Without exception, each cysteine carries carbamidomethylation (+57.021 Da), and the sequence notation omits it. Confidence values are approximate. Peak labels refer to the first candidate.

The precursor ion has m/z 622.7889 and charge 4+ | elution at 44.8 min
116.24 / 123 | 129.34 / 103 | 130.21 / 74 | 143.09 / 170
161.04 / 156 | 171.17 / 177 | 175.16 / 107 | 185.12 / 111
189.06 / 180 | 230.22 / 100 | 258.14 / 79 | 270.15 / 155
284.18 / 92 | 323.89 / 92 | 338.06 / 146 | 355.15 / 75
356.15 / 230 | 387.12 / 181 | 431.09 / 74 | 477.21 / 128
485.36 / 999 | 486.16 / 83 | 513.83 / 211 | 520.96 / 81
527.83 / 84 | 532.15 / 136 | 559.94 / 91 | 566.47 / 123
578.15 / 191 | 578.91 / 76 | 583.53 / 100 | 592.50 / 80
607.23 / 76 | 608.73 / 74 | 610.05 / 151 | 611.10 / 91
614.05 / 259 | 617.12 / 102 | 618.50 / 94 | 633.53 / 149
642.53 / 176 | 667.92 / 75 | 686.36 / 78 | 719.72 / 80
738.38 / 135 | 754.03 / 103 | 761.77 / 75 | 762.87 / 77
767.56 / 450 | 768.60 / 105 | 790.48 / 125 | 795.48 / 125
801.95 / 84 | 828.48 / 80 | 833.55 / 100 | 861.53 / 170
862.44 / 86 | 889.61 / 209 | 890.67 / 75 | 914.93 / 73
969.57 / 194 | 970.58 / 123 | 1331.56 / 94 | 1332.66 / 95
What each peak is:
161.04,a2
175.16,y1
189.06,b2
387.12,y3
431.09,b5-NH3
485.36,y9++
578.15,y11++
618.50,precursor-H2O++++
686.36,y6
767.56,y21+++
828.48,b16-H2O++
969.57,y9
970.58,y9 isotope
What it could be: {"STSGDDVTRDWLGEPGENGKPDR": 0.99}
Modified residues: none
Monoisotopic mass: 2487.1262 Da
Precursor error: +0.1 ppm
Explained intensity: 33%
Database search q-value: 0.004
Measured neutral mass: 2487.126 Da

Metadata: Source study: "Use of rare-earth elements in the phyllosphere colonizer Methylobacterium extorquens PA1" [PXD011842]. The specimen is from Methylorubrum extorquens PA1. Sample conditions: strain: PA1; material: bacterial cells. The protease used was trypsin. Instrument used: Orbitrap Fusion. Fragmentation used: HCD. The fragment scans are low resolution (about ±0.5 m/z).